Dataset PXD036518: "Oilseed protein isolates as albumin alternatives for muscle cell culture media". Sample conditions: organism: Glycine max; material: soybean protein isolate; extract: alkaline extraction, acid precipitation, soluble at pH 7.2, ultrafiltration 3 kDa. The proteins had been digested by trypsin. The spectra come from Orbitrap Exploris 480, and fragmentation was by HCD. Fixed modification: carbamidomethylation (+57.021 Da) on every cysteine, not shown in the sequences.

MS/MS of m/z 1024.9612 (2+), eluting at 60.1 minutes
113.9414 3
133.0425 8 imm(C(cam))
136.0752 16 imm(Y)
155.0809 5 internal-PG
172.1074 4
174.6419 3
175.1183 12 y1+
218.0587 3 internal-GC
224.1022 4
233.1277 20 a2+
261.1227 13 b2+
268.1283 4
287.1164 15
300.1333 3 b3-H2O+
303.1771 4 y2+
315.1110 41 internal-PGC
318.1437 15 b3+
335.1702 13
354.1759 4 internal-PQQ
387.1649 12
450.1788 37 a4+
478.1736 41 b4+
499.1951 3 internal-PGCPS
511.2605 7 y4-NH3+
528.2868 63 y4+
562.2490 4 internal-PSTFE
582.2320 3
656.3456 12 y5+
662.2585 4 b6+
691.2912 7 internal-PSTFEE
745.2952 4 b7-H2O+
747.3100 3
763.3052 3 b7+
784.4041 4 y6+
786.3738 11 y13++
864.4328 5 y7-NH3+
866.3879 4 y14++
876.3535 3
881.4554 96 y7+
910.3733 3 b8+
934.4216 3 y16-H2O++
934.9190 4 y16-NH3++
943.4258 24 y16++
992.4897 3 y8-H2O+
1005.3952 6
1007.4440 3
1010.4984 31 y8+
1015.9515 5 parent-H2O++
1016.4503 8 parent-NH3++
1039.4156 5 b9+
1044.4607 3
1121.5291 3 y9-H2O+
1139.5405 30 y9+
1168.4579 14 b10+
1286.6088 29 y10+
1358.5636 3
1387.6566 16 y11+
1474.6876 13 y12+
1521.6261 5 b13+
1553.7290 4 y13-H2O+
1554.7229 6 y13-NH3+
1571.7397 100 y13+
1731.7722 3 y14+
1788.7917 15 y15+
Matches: {"YPGCPSTFEEPQQPQQR": "99%"}
PTMs: only the fixed ones
Molecular formula: C88H129N25O30S
Mass error: +1.0 ppm
Cleavages seen: 15 of 16
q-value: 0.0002
Source protein: Glycinin G1 (GY1, P04776)
Protein positions: 104-120
Taxon: Glycine max
Observed mass: 2047.908 Da
Stretches of unproven order: P14-Q15